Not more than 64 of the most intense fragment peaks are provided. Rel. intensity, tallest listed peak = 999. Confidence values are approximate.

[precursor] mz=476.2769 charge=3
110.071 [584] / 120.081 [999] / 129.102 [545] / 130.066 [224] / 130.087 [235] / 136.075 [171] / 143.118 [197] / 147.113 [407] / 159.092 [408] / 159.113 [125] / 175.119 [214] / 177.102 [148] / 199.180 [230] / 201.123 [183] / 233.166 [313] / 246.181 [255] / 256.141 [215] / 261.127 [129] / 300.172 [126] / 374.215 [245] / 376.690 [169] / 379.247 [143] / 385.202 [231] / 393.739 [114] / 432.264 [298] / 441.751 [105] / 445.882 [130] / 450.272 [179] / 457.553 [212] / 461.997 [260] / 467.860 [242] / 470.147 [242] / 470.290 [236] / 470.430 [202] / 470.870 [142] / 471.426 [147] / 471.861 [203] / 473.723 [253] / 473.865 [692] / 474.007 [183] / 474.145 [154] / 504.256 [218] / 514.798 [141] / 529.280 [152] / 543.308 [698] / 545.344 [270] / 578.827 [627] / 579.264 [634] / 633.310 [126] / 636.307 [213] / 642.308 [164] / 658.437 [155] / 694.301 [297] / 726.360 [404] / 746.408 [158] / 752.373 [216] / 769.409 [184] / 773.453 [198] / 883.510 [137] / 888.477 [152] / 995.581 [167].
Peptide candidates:
1. KLHFQDIIWVK (0.99)
Modifications: none
Elemental formula: C70H107N17O15
Precursor error: -3.1 ppm
Share of listed intensity explained: 36%
Bond coverage: 7 of 10
Protein: Histone-lysine N-methyltransferase NSD2 (NSD2, O96028)
Protein's organism: Homo sapiens
Measured neutral mass: 1425.809 Da
Residues whose order the peaks leave open: K1-H3, F4-Q5
Interpreted peaks: {"110.071": "H immonium", "120.081": "F immonium", "129.102": "y1-H2O", "130.087": "y1-NH3", "147.113": "y1", "159.092": "W immonium", "246.181": "y2", "376.690": "b6-NH3^2+", "379.247": "b3", "385.202": "b6^2+", "432.264": "y3", "441.751": "b7^2+", "545.344": "y4", "658.437": "y5", "752.373": "b6-NH3", "769.409": "b6", "773.453": "y6", "883.510": "y7-H2O", "995.581": "b8"}

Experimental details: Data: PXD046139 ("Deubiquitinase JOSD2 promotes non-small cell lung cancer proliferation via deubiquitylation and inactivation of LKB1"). The sample was sourced from Homo sapiens. The study asks how the deubiquitinase JOSD2 promotes non-small cell lung cancer growth, and it identifies LKB1 as a substrate whose kinase activity JOSD2 suppresses. Experimental condition: material: cell lysate affinity pull-down. Proteolytic enzyme: trypsin. The instrument in this experiment was Q Exactive Plus; ions were fragmented by HCD.